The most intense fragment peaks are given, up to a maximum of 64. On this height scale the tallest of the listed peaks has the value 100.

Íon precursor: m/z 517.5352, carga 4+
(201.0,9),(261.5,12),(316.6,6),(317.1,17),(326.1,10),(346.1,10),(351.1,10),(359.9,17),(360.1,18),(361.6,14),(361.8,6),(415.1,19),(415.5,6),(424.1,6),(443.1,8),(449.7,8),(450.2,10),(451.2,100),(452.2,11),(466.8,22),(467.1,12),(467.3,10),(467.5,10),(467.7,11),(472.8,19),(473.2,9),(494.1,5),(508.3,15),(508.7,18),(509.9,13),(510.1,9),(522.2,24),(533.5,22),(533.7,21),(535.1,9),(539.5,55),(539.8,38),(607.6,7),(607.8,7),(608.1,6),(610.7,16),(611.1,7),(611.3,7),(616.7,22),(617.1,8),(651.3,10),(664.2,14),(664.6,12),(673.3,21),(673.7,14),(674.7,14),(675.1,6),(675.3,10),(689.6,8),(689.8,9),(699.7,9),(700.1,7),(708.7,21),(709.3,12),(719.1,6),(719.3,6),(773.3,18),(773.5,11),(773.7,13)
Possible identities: {"[TMTpro]-DDPSQSANLLAEAK[TMTpro]": "99%"}
Precursor mass error: -1.2 ppm | Intensity explained: 25% | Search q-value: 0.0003 | From protein: Immunoglobulin G-binding protein A (spa, P38507) | Species: Staphylococcus aureus | Neutral mass: 2066.112 Da
Annotation:
361.8	y4++
451.2	y1+
452.2	y1+ isotope
522.2	y2+
535.1	b2+
607.8	b9-H2O++
611.1	y9++
651.3	y3+
673.3	b10++
675.1	y10++
700.1	b11-H2O++
719.3	b4+
773.7	b12++

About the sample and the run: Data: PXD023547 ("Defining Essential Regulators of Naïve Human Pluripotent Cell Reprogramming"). The sample originates from Homo sapiens. Conditions of this sample: material: pluripotent stem cell chromatin; extract: anti-PCGF3+5 chromatin immunoprecipitation (RIME). The proteins were cleaved with trypsin. Mass spectrometer: Orbitrap Fusion Lumos. Fragmentation method: CID. Fragments were measured at unit resolution, so match them within 0.5 m/z.